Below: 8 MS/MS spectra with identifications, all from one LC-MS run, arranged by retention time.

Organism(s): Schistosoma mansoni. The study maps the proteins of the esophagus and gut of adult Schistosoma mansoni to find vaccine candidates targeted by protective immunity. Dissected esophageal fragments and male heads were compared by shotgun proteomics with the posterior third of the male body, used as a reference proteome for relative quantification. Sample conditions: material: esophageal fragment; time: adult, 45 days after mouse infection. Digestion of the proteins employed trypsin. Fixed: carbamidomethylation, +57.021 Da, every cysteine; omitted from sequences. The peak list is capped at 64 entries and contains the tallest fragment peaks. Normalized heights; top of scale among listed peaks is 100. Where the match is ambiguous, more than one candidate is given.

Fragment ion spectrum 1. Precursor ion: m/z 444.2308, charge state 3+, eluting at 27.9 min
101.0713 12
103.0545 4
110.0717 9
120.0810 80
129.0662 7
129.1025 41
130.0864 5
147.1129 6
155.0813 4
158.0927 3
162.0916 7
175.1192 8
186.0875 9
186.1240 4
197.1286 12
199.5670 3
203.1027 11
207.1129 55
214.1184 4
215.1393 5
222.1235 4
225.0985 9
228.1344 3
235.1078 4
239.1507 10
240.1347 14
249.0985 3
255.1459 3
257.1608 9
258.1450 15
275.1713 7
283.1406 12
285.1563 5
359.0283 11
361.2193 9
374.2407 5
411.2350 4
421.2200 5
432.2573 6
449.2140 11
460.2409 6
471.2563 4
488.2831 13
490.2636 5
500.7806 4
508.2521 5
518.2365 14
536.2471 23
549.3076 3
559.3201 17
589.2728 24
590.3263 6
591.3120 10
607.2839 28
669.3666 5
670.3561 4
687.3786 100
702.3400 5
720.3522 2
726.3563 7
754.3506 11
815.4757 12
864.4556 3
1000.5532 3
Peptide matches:
#1 EISHSAFANVQK [0.99]
PTMs: none | Molecular formula: C58H91N17O19 | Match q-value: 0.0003 | Protein's organism: Schistosoma mansoni
Peak labels: imm Q 101.0713, imm H 110.0717, imm F 120.0810, y1-H2O 129.1025, y1-NH3 130.0864, y1 147.1129, a2 215.1393, y2-H2O 257.1608, y2-NH3 258.1450, y2 275.1713, int. ANV 285.1563, y3 374.2407, b4-H2O 449.2140, y4-NH3 471.2563, y4 488.2831, b5-H2O 536.2471, y5 559.3201, b6-H2O 607.2839, b7-H2O 754.3506, y8 864.4556

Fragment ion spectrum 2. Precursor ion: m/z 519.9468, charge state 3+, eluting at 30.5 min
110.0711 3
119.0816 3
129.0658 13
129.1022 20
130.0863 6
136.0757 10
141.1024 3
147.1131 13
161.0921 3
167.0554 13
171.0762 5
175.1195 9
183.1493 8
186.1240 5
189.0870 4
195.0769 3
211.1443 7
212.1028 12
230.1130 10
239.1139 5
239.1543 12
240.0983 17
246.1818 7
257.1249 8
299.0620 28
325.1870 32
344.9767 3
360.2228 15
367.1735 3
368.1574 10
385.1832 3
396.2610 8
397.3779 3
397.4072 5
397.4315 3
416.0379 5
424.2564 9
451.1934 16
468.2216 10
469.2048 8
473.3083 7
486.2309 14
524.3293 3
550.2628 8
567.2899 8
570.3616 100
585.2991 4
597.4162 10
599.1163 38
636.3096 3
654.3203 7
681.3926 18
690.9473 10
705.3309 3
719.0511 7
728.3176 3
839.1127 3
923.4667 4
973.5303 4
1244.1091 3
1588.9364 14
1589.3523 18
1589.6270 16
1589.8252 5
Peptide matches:
#1 QQQTVSSTQPLNVK [0.99]
PTMs: none | Molecular formula: C65H112N20O24 | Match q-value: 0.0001 | Protein's organism: Schistosoma mansoni
Peak labels: y1-H2O 129.1022, y1-NH3 130.0863, y1 147.1131, b2-H2O 239.1139, b2-NH3 240.0983, y2 246.1818, b2 257.1249, int. PLN 325.1870, y3 360.2228, b3-H2O 367.1735, b3-NH3 368.1574, b3 385.1832, int. PLNV 424.2564, b4-H2O 468.2216, b4-NH3 469.2048, y4 473.3083, b4 486.2309, b5-H2O 567.2899, y5 570.3616, b5 585.2991, b6-H2O 654.3203, y6-NH3 681.3926, y9 973.5303

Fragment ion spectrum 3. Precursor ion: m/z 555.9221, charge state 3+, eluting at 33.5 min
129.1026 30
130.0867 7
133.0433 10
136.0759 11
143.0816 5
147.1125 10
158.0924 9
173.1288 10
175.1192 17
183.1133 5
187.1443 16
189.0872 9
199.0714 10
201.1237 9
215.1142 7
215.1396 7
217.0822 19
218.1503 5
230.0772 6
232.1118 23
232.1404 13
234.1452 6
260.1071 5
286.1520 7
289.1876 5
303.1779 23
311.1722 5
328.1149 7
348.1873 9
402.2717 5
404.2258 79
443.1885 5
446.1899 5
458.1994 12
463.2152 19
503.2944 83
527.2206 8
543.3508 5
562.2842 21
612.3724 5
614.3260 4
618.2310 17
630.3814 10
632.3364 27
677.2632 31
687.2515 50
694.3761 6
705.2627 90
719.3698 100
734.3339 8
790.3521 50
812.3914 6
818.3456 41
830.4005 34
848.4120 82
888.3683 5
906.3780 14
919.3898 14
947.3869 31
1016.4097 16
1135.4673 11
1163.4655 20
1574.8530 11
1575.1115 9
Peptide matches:
#1 GRDECSIESEVTAGR [0.99]
PTMs: only the fixed ones | Molecular formula: C64H108N22O28S | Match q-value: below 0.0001 | Protein's organism: Schistosoma mansoni
Peak labels: imm C(cam) 133.0433, y1-NH3 158.0924, int. SI-CO 173.1288, y1 175.1192, int. SI-H2O 183.1133, int. ES-CO 189.0872, int. ES-H2O 199.0714, int. SI 201.1237, y2-NH3 215.1142, int. ES 217.0822, y2 232.1404, y3-NH3 286.1520, y3 303.1779, y4 404.2258, b4 458.1994, y5 503.2944, y6-H2O 614.3260, b5 618.2310, y6 632.3364, a6 677.2632, b6-H2O 687.2515, b6 705.2627, y7 719.3698, a7 790.3521, b7 818.3456, y8-H2O 830.4005, y8 848.4120, a8 919.3898, b8 947.3869, b9-H2O 1016.4097, a10 1135.4673, b10 1163.4655

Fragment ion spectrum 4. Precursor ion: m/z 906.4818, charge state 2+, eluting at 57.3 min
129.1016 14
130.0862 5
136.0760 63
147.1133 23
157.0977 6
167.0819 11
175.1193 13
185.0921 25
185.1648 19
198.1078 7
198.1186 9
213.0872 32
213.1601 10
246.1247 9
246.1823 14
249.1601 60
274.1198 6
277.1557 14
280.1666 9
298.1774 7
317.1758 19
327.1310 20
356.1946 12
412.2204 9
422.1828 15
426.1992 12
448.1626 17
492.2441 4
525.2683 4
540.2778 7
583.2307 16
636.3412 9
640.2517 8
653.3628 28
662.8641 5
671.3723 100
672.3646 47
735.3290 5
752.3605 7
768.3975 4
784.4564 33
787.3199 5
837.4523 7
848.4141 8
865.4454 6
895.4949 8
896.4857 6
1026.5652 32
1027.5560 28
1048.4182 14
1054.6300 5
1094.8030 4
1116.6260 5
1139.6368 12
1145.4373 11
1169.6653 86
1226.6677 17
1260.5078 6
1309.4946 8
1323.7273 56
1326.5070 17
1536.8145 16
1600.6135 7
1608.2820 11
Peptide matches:
#1 YLPDPSLNQLPNDVVK [0.99]
PTMs: none | Molecular formula: C82H130N20O26 | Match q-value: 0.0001
Peak labels: y1-H2O 129.1016, y1-NH3 130.0862, imm Y 136.0760, y1 147.1133, int. PS-CO 157.0977, int. PS-H2O 167.0819, int. PS 185.0921, int. PD 213.0872, y2 246.1823, a2 249.1601, b2 277.1557, int. PSL-H2O 280.1666, int. PSL 298.1774, int. PND 327.1310, b3-H2O 356.1946, int. PSLN 412.2204, int. PNDV 426.1992, int. PNDVV 525.2683, int. PSLNQ 540.2778, y6-H2O 653.3628, y6 671.3723, y14++ 768.3975, y7 784.4564, y8-NH3 895.4949, y9 1026.5652, y10 1139.6368, y11 1226.6677, y12 1323.7273

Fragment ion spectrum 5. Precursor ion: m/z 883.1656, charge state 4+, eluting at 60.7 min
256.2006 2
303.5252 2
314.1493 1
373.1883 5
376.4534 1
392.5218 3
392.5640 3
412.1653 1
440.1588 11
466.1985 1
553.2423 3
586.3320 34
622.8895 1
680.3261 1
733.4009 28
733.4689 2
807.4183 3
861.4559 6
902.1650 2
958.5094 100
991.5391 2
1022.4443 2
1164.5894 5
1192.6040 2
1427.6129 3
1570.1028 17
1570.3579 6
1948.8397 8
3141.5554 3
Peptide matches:
#1 (+42.01)-MEHIGEHSTSIYHDTVSIGGGSSFPQFPSQVR [0.90]
PTMs: acetylation on the N-terminus | Molecular formula: C154H229N43O51S | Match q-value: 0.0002 | Protein's organism: Schistosoma mansoni
Peak labels: int. FPQ 373.1883, a3 412.1653, b3 440.1588, b4 553.2423, y5 586.3320, y6 733.4009, y7 861.4559, y8 958.5094, y10 1192.6040, b12 1427.6129, b17-H2O 1948.8397

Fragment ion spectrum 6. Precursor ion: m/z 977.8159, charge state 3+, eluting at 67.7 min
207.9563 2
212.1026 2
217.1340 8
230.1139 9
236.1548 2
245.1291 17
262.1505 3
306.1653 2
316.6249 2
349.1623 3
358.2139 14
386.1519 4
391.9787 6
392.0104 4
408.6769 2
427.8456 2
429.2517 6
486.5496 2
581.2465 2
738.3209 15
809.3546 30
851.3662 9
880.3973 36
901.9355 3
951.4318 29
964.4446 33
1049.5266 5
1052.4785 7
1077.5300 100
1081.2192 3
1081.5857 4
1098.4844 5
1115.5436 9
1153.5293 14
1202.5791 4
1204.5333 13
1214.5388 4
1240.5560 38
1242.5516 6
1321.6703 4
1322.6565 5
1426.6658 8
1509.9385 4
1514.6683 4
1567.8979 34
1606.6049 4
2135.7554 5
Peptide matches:
#1 IHNEDNQLIPFLASVSTTAAATCAGSSR [0.90]
PTMs: only the fixed ones | Molecular formula: C123H199N37O44S | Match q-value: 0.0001 | Protein's organism: Schistosoma mansoni
Peak labels: y2-NH3 245.1291, y2 262.1505, int. IPF 358.2139, int. PFLA 429.2517, y7 738.3209, y8 809.3546, b7 851.3662, y9 880.3973, y10 951.4318, b8 964.4446, y11 1052.4785, b9 1077.5300, y12 1153.5293, y13 1240.5560, b11 1321.6703, y15 1426.6658

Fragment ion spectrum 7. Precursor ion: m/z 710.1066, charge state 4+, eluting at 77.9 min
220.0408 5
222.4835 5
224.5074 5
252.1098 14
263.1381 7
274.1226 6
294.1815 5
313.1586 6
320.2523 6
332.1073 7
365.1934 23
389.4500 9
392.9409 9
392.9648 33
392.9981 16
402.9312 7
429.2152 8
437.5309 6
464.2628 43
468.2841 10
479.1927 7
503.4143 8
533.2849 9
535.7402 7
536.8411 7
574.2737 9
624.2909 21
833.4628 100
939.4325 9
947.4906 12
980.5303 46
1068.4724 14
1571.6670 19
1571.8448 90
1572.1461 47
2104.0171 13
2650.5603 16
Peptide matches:
#1 HNLVCISDEVYEWLVFPPNQHIK [0.90]
PTMs: only the fixed ones | Molecular formula: C131H193N33O36S | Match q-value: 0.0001
Peak labels: b2 252.1098, int. VY 263.1381, int. CI 274.1226, int. SDE 332.1073, b3 365.1934, int. EWL 429.2152, b4 464.2628, int. YEW 479.1927, int. PPNQH 574.2737, b5 624.2909, y7 833.4628, b8 939.4325, y8 980.5303, b9 1068.4724

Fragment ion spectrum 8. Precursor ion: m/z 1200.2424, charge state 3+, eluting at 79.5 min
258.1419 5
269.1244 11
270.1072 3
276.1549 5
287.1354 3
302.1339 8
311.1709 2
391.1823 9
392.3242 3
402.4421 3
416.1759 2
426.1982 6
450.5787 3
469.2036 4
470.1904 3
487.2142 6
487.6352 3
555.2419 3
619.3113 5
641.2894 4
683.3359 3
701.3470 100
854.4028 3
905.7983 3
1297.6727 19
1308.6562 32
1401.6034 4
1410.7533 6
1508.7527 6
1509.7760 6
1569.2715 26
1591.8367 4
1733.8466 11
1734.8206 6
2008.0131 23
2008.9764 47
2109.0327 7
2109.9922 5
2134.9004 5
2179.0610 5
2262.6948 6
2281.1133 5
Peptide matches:
#1 NATEAMTAADDWLSIPQLIRPEEMVDPNVDEK [0.90]
PTMs: none | Molecular formula: C154H244N40O55S2 | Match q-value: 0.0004
Peak labels: y2-H2O 258.1419, b3-H2O 269.1244, b3-NH3 270.1072, y2 276.1549, b3 287.1354, int. ATE 302.1339, int. PNV 311.1709, y3 391.1823, b4 416.1759, int. VDPN 426.1982, b5-H2O 469.2036, b5-NH3 470.1904, b5 487.2142, int. PNVDE 555.2419, y6-H2O 683.3359, y6 701.3470, y12 1401.6034, y31-H2O++ 1733.8466, y17 2008.9764